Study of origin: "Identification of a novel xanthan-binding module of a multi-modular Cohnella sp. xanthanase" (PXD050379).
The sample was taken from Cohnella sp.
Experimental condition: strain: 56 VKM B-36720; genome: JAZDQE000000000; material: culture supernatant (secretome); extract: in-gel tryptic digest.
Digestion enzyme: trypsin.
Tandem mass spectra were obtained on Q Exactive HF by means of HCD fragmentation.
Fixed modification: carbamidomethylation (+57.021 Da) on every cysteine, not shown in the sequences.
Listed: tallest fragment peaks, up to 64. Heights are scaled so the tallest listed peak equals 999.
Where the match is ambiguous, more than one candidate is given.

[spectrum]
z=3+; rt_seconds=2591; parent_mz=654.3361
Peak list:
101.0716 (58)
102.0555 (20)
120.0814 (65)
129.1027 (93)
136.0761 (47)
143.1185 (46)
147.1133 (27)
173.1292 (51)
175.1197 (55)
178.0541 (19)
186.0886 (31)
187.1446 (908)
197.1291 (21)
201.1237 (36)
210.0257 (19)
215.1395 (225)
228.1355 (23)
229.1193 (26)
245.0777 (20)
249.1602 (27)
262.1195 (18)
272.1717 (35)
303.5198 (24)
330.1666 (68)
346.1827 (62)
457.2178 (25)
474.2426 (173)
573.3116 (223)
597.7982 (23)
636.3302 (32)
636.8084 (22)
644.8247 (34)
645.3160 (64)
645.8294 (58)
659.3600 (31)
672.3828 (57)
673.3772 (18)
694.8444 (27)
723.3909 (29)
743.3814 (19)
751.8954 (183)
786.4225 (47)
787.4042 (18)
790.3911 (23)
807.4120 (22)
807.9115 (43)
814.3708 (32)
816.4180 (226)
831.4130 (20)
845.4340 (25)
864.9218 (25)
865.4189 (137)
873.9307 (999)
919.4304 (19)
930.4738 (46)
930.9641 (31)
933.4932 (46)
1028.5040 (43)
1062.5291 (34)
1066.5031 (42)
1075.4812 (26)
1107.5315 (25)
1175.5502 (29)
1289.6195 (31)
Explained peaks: 175.1197 is y1 +R, 346.1827 is y3 +GN, 474.2426 is y4 +Q, 573.3116 is y5 +V, 672.3828 is y6 +V, 786.4225 is y7 +N, 933.4932 is y8 +F, 1062.5291 is y9 +E, 659.3600 is y11^2+ +RV, 723.3909 is y12^2+ +Q, 751.8954 is y13^2+ +G, 816.4180 is y14^2+ +E, 873.9307 is y15^2+ +D, 930.4738 is y16^2+ +L, 215.1395 is b2 +TL, 330.1666 is b3 +D, 1028.5040 is b9, 1289.6195 is b11 +FN, 645.3160 is b11^2+, 694.8444 is b12^2+ +V, 457.2178 is y4-NH3, 743.3814 is y13-NH3^2+, 807.4120 is y14-H2O^2+, 807.9115 is y14-NH3^2+, 864.9218 is y15-H2O^2+, 865.4189 is y15-NH3^2+, 197.1291 is b2-H2O, 187.1446 is a2, 186.0886 is internal GQ, 201.1237 is internal LD-CO, 228.1355 is internal VQ, 229.1193 is internal LD, 245.0777 is internal DE, 262.1195 is internal FN, 101.0716 is Q immonium, 102.0555 is E immonium, 120.0814 is F immonium
ID: TLDEGQRVEFNVVQGNR - 99%
Chemical formula: C82H133N27O29
Share of listed intensity explained: 83%
Cleavages seen: 14 of 16
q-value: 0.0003
Protein: Cold-shock protein (KB449_26725, A0ABT6TNZ9)
Location: 41-57
Measured neutral mass: 1959.986 Da
Residues the ladder does not order: R7-V8, G15-N16